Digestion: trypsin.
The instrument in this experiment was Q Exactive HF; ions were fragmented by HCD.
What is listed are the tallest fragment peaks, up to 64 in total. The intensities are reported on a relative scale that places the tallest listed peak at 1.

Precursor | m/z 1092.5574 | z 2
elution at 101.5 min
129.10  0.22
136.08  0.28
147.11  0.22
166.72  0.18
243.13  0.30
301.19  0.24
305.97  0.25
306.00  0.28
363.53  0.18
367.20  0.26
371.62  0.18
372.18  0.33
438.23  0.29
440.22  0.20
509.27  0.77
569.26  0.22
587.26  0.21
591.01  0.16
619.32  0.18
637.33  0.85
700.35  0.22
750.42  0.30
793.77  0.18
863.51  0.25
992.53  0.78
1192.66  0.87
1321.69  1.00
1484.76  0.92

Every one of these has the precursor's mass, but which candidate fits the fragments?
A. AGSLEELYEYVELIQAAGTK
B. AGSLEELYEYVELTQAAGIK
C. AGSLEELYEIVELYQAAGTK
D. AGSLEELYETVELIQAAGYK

Option D.

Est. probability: 99%
Fragment ions: 129.10 y1-H2O, 136.08 imm. Y, 147.11 y1, 243.13 int(LE), 367.20 y3, 372.18 int(LEE), 438.23 y4, 440.22 b5-H2O, 509.27 y5, 569.26 b6-H2O, 587.26 b6, 637.33 y6, 700.35 b7, 750.42 y7, 863.51 y8, 992.53 y9, 1192.66 y11, 1321.69 y12, 1484.76 y13